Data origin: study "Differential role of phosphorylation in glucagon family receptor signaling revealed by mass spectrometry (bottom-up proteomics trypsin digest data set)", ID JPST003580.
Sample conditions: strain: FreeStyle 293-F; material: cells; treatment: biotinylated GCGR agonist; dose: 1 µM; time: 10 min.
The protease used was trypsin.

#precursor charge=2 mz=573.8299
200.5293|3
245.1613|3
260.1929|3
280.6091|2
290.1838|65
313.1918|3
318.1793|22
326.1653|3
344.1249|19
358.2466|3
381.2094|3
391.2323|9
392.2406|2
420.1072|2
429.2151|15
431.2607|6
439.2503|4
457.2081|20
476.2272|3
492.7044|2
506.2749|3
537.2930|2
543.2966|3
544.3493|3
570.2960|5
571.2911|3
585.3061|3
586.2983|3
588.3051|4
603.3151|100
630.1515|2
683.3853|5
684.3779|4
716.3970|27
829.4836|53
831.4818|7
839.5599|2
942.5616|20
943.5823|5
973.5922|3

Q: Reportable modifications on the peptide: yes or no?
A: Yes, modified as follows: carbamidomethylation on the N-terminus.

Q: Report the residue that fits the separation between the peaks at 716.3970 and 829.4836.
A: The spacing comes out at 113.0866. That corresponds to leucine or isoleucine (L/I), residue mass 113.0841.

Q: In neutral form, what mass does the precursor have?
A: (m/z − 1.00728) × 2 = 1145.645 Da.

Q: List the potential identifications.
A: (cam)-FLILPDMLK - high, 85%

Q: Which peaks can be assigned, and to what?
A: {"260.1929": "y(2)+", "290.1838": "a(2)+", "318.1793": "b(2)+", "344.1249": "internal-PDM", "391.2323": "y(3)+", "431.2607": "b(3)+", "439.2503": "internal-ILPD", "457.2081": "internal-LPDM", "544.3493": "b(4)+", "585.3061": "y(5)-H2O+", "586.2983": "y(5)-NH3+", "603.3151": "y(5)+", "716.3970": "y(6)+", "829.4836": "y(7)+", "942.5616": "y(8)+"}

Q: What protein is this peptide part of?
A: Small nuclear ribonucleoprotein Sm D3 (SNRPD3, P62318), residues 70 to 78.